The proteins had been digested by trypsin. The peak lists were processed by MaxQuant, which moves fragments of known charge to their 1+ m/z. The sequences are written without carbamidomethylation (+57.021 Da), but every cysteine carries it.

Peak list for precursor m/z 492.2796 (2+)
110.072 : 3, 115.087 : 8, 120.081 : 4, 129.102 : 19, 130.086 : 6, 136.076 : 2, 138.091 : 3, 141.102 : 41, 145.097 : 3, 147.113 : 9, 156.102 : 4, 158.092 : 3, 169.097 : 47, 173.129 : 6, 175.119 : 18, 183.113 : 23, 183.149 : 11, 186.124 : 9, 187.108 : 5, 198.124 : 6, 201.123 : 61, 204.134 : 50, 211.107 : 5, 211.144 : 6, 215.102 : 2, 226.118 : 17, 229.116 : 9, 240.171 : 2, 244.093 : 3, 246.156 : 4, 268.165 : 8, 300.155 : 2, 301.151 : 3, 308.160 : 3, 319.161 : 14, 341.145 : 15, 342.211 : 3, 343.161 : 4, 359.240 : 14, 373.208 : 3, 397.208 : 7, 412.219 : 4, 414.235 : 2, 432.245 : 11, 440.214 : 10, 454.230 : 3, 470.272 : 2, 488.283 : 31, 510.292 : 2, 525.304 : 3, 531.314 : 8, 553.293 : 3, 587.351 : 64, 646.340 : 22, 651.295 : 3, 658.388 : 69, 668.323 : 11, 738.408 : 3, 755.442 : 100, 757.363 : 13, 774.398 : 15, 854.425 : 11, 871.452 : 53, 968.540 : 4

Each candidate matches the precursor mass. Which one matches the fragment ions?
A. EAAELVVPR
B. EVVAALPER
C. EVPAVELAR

C = EVPAVELAR. Matched fragment ions of the b and y series: 1 for A, 3 for B and 10 for C.

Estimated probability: 0.99
Peaks accounted for: 141.102 internal PA-CO, 158.092 y1-NH3+, 169.097 internal PA, 175.119 y1+, 201.123 a2+, 211.107 b2-H2O+, 229.116 b2+, 246.156 y2+, 268.165 internal VPA, 300.155 internal AVE, 308.160 b3-H2O+, 342.211 y3-NH3+, 359.240 y3+, 397.208 b4+, 470.272 y4-H2O+, 488.283 y4+, 510.292 internal PAVEL, 587.351 y5+, 658.388 y6+, 738.408 b7+, 755.442 y7+